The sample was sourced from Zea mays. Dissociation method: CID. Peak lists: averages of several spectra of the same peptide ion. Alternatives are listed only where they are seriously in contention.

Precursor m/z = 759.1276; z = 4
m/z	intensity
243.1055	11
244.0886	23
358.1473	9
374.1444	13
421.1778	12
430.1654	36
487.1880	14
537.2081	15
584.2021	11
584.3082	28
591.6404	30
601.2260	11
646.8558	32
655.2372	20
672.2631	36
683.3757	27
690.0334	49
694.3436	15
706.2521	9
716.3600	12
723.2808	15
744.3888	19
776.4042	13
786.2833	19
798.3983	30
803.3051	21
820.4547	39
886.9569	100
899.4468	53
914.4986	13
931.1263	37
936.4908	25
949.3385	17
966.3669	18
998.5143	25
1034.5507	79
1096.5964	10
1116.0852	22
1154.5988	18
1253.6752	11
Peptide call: NEWGNAMYPVVPGHEVVGVVTDVGHGVSK, 99%
Calculated mass: 3032.4814 Da
Explained intensity: 79%
Bond coverage: 16 of 28
Order taken from the database: N1-E2, P9-V10, P12-V16, G18-V19, G24-K29
Annotated peaks: 243.1055: int GNA, 244.0886: b2, 358.1473: int WGN, 374.1444: int GNAM, 421.1778: int PGHE, 430.1654: b3, 487.1880: b4, 584.2021: b5-NH3, 584.3082: y6, 591.6404: y18 3+, 601.2260: b5, 655.2372: b6-NH3, 672.2631: b6, 683.3757: y7, 690.0334: y21 3+, 744.3888: y22 3+, 786.2833: b7-NH3, 798.3983: y8, 803.3051: b7, 886.9569: y18 2+, 899.4468: y9, 936.4908: y19 2+, 949.3385: b8-NH3, 966.3669: b8, 998.5143: y10, 1034.5507: y21 2+, 1116.0852: y22 2+, 1154.5988: y12, 1253.6752: y13